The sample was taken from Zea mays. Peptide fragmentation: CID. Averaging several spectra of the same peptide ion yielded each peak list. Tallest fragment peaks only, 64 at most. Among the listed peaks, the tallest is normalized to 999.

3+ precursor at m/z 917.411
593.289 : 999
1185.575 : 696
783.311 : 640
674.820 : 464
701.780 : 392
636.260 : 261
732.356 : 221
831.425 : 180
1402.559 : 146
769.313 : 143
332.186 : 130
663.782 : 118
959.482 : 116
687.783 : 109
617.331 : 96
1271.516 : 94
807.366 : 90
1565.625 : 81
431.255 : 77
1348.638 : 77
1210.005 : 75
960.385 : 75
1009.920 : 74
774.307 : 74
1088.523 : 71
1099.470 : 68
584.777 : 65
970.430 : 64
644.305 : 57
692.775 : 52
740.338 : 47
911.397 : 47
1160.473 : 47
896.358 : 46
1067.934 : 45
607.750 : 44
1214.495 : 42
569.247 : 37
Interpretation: GGRPEFYYEDGMYPEQVDWVGQK (prob. 99%)
PTMs: none | Theoretical neutral mass: 2749.2119 Da | Matched intensity: 93% | Cleavages seen: 15 of 22 | Residues whose order the peaks leave open: G1-F6, G21-K23
Labelled peaks:
593.289 : 999 "y10++"
1185.575 : 696 "y10+"
783.311 : 640 "b13++"
674.820 : 464 "y11++"
701.780 : 392 "b12++"
636.260 : 261 "b11++"
732.356 : 221 "y6+"
831.425 : 180 "y7+"
1402.559 : 146 "b12+"
769.313 : 143 "?"
332.186 : 130 "y3+"
663.782 : 118 "?"
959.482 : 116 "y8+"
687.783 : 109 "?"
617.331 : 96 "y5+"
1271.516 : 94 "b11+"
807.366 : 90 "b7+"
1565.625 : 81 "b13+"
431.255 : 77 "y4+"
1348.638 : 77 "y11+"
1210.005 : 75 "b20++"
960.385 : 75 "b16++"
1009.920 : 74 "b17++"
774.307 : 74 "b13-H2O++"
1088.523 : 71 "y9+"
1099.470 : 68 "b9+"
584.777 : 65 "y10-NH3++"
970.430 : 64 "b8+"
644.305 : 57 "b6+"
692.775 : 52 "b12-H2O++"
740.338 : 47 "y12++"
911.397 : 47 "precursor-H2O+++"
1160.473 : 47 "b19++"
896.358 : 46 "b15++"
1067.934 : 45 "?"
607.750 : 44 "b10++"
1214.495 : 42 "b10+"
569.247 : 37 "internal PEQVD"